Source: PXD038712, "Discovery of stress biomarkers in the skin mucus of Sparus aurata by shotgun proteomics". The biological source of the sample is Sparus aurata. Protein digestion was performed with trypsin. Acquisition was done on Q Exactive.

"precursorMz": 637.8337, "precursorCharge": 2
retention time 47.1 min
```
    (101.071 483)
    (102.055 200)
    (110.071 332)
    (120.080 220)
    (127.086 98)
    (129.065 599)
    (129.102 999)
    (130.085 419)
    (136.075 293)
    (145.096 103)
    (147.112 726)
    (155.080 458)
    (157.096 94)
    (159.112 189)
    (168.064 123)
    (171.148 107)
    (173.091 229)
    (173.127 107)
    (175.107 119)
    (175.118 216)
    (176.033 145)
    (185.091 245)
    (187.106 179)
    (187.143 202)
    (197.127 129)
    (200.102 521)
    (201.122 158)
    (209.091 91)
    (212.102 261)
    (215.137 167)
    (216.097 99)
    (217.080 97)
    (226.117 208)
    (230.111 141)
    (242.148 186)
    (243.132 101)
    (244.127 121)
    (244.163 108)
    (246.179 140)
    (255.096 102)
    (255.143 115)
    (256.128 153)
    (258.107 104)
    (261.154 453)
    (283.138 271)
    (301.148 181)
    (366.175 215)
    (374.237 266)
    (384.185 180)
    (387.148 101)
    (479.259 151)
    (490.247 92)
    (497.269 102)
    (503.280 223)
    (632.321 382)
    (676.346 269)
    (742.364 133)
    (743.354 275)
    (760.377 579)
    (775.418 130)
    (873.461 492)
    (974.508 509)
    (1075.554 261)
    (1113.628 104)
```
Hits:
- AGATTLQEELNK [0.99]
Modifications: none | Calculated monoisotopic mass: 1273.6514 Da | Explained intensity: 69% | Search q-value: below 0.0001 | Source protein: Early endosome antigen 1 (EEA1, A0A671X967) | Organism: Sparus aurata | Order taken from the database: A1-G2
Assignments: a2 at 101.071; immonium E at 102.055; b2 at 129.065; y1-H2O at 129.102; y1-NH3 at 130.085; internal-AT-CO at 145.096; y1 at 147.112; internal-AT-H2O at 155.080; internal-AT at 173.091; internal-TL-CO at 187.143; internal-TL-H2O at 197.127; b3 at 200.102; internal-GAT-H2O at 212.102; internal-TL at 215.137; internal-GAT at 230.111; internal-LQ at 242.148; internal-EL at 243.132; y2-NH3 at 244.127; internal-QE at 258.107; y2 at 261.154; b4-H2O at 283.138; b4 at 301.148; y3 at 374.237; b5-H2O at 384.185; internal-QEE at 387.148; b6-H2O at 497.269; y4 at 503.280; y5 at 632.321; y6-H2O at 742.364; y6-NH3 at 743.354; y6 at 760.377; y7 at 873.461; y8 at 974.508; y9 at 1075.554